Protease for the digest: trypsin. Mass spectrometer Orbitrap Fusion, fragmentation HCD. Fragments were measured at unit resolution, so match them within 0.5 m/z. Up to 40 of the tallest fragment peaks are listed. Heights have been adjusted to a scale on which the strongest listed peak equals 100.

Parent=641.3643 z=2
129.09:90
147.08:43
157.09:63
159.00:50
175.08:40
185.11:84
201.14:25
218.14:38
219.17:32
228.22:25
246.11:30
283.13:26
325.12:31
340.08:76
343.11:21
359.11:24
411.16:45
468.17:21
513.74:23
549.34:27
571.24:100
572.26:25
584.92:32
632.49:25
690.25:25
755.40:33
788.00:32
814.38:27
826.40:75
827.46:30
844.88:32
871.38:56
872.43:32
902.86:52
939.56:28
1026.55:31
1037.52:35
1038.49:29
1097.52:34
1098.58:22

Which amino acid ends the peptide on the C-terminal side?
That is lysine (K).

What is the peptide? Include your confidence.
LAASIAFKEGFK
Est. probability: 99%

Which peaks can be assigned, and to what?
129.09 y1-18; 185.11 b2; 826.40 y7; 157.09 a2; 147.08 y1; 1097.52 y10; 755.40 y6; 584.92 y11^2; 1026.55 y9; 325.12 b4-18; 827.46 y7 13C; 939.56 y8; 549.34 y10^2; 632.49 prec-18^2; 228.22 a3; 513.74 y9^2; 1098.58 y10 13C; 343.11 b4

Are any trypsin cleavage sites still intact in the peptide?
1 found, after K8.

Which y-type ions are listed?
y1, y6, y7, y8, y9, y10 and y11.

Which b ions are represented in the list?
b2 and b4.